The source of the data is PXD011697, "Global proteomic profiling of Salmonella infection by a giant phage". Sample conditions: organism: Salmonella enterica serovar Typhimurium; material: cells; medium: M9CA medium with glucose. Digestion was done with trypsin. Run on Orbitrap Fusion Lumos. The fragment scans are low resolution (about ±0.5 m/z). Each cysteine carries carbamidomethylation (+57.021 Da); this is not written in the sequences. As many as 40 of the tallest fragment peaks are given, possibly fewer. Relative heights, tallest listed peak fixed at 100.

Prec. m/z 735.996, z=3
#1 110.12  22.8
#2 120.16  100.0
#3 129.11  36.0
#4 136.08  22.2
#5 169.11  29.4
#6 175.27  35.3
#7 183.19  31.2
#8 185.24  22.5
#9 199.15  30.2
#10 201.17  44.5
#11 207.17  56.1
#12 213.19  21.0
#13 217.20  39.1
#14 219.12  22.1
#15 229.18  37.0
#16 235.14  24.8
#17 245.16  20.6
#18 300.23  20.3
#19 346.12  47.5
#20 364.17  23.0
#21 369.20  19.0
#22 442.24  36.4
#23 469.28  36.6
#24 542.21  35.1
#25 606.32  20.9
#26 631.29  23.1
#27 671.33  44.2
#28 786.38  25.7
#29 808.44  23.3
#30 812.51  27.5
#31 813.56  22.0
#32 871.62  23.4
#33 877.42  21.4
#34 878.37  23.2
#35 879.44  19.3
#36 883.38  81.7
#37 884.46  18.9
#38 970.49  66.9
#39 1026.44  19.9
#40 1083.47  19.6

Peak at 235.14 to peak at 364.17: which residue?
The step is 129.03; glutamate (E) has residue mass 129.04 and matches it.

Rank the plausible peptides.
SFEGNQDVM[Oxidation]VLSPDSDFFR (prob. 0.99)

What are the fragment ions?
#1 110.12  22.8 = unassigned
#2 120.16  100.0 = imm F
#3 129.11  36.0 = unassigned
#4 136.08  22.2 = unassigned
#5 169.11  29.4 = unassigned
#6 175.27  35.3 = y1
#7 183.19  31.2 = unassigned
#8 185.24  22.5 = unassigned
#9 199.15  30.2 = unassigned
#10 201.17  44.5 = unassigned
#11 207.17  56.1 = a2
#12 213.19  21.0 = unassigned
#13 217.20  39.1 = unassigned
#14 219.12  22.1 = unassigned
#15 229.18  37.0 = unassigned
#16 235.14  24.8 = b2
#17 245.16  20.6 = unassigned
#18 300.23  20.3 = unassigned
#19 346.12  47.5 = b3-H2O
#20 364.17  23.0 = b3
#21 369.20  19.0 = unassigned
#22 442.24  36.4 = y7++
#23 469.28  36.6 = y3
#24 542.21  35.1 = y9++
#25 606.32  20.9 = unassigned
#26 631.29  23.1 = unassigned
#27 671.33  44.2 = y5
#28 786.38  25.7 = y6
#29 808.44  23.3 = unassigned
#30 812.51  27.5 = unassigned
#31 813.56  22.0 = unassigned
#32 871.62  23.4 = unassigned
#33 877.42  21.4 = b8
#34 878.37  23.2 = unassigned
#35 879.44  19.3 = unassigned
#36 883.38  81.7 = y7
#37 884.46  18.9 = y7 13C
#38 970.49  66.9 = y8
#39 1026.44  19.9 = unassigned
#40 1083.47  19.6 = y9